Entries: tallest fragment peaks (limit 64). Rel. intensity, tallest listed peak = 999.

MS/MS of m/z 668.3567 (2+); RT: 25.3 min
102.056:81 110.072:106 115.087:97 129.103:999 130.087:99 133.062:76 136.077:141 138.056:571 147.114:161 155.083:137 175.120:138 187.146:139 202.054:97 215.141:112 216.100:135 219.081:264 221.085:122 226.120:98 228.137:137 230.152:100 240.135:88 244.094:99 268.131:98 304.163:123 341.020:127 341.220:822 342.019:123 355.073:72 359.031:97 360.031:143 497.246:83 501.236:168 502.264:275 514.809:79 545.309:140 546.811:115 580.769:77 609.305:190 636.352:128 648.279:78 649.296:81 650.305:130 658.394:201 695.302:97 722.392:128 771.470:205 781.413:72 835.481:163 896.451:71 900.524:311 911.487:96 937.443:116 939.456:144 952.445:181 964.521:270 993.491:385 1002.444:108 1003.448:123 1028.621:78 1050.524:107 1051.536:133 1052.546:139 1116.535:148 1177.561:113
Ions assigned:
m/z 102.056: immonium E
m/z 175.120: y1
m/z 216.100: a2
m/z 244.094: b2
m/z 501.236: b4
m/z 514.809: y9-CH4SO(2+)
m/z 545.309: y5-CH4SO
m/z 546.811: y9(2+)
m/z 609.305: y5
m/z 636.352: precursor-CH4SO(2+)
m/z 658.394: y6-CH4SO
m/z 722.392: y6
m/z 835.481: y7
m/z 900.524: y8-CH4SO
m/z 964.521: y8
m/z 1028.621: y9-CH4SO
Ranking:
  NEKELLSTVM[+15.9949]R, probability 90%
Modified residues: oxidation on M10
Calculated monoisotopic mass: 1334.6864 Da
Matched intensity: 23%
Bond coverage: 6 of 10
Neutral mass: 1334.699 Da
Residues whose order the peaks leave open: N1-E2, S7-M10

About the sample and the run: The sample derives from Saccharomyces cerevisiae. Conditions of this sample: material: mitochondria; genotype: fmp40 deletion; method: Orbitrap Exploris 480, DDA positive mode. The proteins underwent trypsin digestion. Acquired with HCD fragmentation.